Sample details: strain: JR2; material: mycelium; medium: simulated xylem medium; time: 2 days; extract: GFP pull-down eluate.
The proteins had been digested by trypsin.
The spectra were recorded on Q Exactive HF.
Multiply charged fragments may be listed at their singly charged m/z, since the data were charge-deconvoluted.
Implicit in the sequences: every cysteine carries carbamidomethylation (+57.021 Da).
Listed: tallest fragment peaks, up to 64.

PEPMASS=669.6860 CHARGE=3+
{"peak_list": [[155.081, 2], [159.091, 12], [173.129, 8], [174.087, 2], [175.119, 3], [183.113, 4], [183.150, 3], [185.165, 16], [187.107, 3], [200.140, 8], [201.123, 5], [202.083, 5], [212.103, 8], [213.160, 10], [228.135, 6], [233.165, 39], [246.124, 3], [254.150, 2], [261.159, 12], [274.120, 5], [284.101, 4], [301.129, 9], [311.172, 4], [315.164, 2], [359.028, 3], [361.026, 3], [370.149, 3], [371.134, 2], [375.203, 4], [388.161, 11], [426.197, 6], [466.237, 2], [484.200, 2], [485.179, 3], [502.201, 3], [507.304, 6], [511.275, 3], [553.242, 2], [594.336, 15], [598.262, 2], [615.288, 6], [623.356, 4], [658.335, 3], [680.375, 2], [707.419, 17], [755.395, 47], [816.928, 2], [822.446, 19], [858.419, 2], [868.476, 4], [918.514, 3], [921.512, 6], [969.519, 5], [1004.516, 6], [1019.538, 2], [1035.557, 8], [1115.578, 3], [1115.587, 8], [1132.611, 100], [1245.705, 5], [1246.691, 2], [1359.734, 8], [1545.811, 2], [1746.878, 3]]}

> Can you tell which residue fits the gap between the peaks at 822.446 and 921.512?
The gap comes to 99.066. The residue that fits is valine (V), residue mass 99.068.

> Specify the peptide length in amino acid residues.
17 residues long.

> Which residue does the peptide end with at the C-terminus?
Residue: lysine (K).

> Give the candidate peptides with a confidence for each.
FLNSWNLPNVDLSGFRK
Confidence: almost certain

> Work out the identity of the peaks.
[(507.304, "y4"), (594.336, "y5"), (707.419, "y6"), (822.446, "y7"), (921.512, "y8"), (1035.557, "y9"), (1132.611, "y10"), (1245.705, "y11"), (623.356, "y11²⁺"), (1359.734, "y12"), (680.375, "y12²⁺"), (1545.811, "y13"), (816.928, "y14²⁺"), (1746.878, "y15"), (261.159, "b2"), (375.203, "b3"), (1115.587, "y10-NH3"), (858.419, "b7-NH3"), (233.165, "a2"), (173.129, "internal LS-CO"), (174.087, "internal NS-CO"), (183.113, "internal LS-H2O"), (200.140, "internal LN-CO"), (201.123, "internal LS"), (202.083, "internal NS"), (212.103, "internal PN"), (228.135, "internal LN"), (246.124, "internal SW-CO"), (274.120, "internal SW"), (301.129, "internal WN"), (311.172, "internal PNV"), (315.164, "internal LNS"), (370.149, "internal NSW-H2O"), (388.161, "internal NSW"), (426.197, "internal PNVD"), (502.201, "internal NSWN"), (159.091, "W immonium")]

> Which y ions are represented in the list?
y4, y5, y6, y7, y8, y9, y10, y11, y12, y13, y14 and y15.

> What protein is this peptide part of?
NADH:flavin oxidoreductase/NADH oxidase N-terminal domain-containing protein (BJF96_g9426, A0AA45AHJ8), residues 312 to 328; it is shared, with other genes numbering 1.

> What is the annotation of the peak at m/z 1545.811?
The m/z 1545.811 peak is y13, meaning the last 13 residues (WNLPNVDLSGFRK), charge 1+.